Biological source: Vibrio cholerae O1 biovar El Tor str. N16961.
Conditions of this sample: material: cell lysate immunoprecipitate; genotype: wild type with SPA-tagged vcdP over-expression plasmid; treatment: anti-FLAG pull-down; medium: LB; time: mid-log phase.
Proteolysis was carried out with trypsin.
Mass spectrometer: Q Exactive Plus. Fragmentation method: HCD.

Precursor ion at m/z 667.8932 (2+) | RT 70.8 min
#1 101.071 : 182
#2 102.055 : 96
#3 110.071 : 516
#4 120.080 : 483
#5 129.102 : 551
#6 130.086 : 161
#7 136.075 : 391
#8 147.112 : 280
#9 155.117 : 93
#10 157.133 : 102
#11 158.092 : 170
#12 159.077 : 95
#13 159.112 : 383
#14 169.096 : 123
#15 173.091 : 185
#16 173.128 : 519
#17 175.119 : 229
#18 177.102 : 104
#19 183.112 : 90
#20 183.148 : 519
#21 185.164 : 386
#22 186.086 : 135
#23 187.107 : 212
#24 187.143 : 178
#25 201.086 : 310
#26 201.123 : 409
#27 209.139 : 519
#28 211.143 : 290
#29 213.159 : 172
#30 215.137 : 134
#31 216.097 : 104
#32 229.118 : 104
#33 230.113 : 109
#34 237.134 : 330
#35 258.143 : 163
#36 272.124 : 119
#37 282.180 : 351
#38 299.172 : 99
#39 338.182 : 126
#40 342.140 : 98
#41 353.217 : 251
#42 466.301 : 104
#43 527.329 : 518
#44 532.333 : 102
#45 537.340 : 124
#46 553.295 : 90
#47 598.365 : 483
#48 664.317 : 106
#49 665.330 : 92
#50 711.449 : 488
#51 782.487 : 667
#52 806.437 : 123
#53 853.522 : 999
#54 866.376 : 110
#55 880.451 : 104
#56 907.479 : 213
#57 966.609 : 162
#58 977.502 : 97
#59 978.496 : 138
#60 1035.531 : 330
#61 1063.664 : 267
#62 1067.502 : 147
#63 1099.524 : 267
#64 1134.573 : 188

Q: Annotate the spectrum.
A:
102.055	imm E
158.092	y1-NH3
173.091	a2
175.119	y1
201.086	b2
272.124	b3
282.180	internal API
353.217	internal APIA
466.301	internal PIAAL
527.329	y5
532.333	y11²⁺
537.340	internal PIAALA
553.295	b6
598.365	y6
711.449	y7
782.487	y8
853.522	y9
966.609	y10
1063.664	y11

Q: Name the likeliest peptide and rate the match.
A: AEAPIAALAPVVGR (prob. 99%)

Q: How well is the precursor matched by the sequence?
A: m/z calculated: 667.8932. Resulting error: 0.0 ppm.

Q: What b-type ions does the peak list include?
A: b2, b3 and b6.

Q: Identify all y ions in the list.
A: y1, y5, y6, y7, y8, y9, y10 and y11.